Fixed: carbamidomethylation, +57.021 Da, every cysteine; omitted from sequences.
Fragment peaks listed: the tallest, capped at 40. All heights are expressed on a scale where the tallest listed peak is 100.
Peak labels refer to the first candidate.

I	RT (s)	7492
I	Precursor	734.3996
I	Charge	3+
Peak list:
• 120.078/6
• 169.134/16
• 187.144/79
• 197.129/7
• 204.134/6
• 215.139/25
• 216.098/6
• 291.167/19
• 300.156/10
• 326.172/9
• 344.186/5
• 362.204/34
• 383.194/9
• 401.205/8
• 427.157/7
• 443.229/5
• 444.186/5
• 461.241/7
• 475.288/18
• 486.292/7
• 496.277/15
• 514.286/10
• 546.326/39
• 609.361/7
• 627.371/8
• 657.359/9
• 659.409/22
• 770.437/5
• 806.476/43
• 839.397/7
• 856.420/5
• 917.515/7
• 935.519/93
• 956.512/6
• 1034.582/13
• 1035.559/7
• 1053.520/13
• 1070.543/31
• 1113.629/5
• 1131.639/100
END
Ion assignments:
204.134 y2+ +GK
291.167 y3+ +S
362.204 y4+ +A
475.288 y5+ +I
546.326 y6+ +A
659.409 y7+ +I
806.476 y8+ +F
935.519 y9+ +E
1034.582 y10+ +V
1131.639 y11+ +P
215.139 b2+ +TI
401.205 b4+ +EG
514.286 b5+ +L
627.371 b6+ +L
956.512 b9+ +SQN
1070.543 b10+ +N
917.515 y9-H2O+
1113.629 y11-H2O+
197.129 b2-H2O+
326.172 b3-H2O+
383.194 b4-H2O+
496.277 b5-H2O+
609.361 b6-H2O+
1053.520 b10-NH3+
187.144 a2+
486.292 a5+
216.098 internal-SQ
300.156 internal-IEG
444.186 internal-SQNN
461.241 internal-EFIA
657.359 internal-PVEFIA
Sequence: TIEGLLSQNNPVEFIAIASGK
Match confidence: almost certain, 99%
Molecular formula: C98H161N25O32
Calculated monoisotopic mass: 2200.1739 Da
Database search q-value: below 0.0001

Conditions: The sample derives from Staphylococcus aureus. Protein digestion was performed with trypsin. Spectrometer: Orbitrap Fusion Lumos.